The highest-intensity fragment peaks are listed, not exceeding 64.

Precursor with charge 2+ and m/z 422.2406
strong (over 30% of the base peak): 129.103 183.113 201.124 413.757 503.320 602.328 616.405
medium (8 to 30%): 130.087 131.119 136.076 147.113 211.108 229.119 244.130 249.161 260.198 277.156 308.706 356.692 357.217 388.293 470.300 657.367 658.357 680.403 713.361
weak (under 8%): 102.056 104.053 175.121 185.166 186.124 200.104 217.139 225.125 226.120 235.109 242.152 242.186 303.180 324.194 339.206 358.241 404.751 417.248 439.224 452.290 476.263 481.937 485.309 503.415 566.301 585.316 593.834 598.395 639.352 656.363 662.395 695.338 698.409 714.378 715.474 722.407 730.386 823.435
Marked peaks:
| m/z | ion |
|---|---|
| 175.12 | y1 +R |
| 303.18 | y2 +Q |
| 602.33 | y5 +GLE |
| 730.39 | y6 +Q |
| 242.15 | b2 +LQ |
| 713.36 | y6-NH3 |
| 356.69 | y6-H2O^2+ |
| 225.13 | b2-NH3 |
| 102.06 | immonium E |
Match: LQGLEQR [0.85] / something unlisted [0.15]
Modified residues: none | Chemical formula: C35H62N12O12 | Calculated monoisotopic mass: 842.4610 Da | Share of listed intensity explained: 10% | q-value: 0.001 | Source protein: HTH merR-type domain-containing protein (DVU_0012, Q72G48) | Protein's organism: Nitratidesulfovibrio vulgaris | Neutral mass: 842.467 Da | Order not shown by the fragments: G3-E5

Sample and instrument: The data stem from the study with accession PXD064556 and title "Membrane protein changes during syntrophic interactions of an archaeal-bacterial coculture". Organisms in this study: Nitratidesulfovibrio vulgaris str. Hildenborough and Methanococcus maripaludis S2. The sample: material: whole cells; medium: CCMA medium, anaerobic, 37 °C; time: stationary phase. Protease used: trypsin. Mass spectrometer: Orbitrap Exploris 480. Fragmentation method: HCD.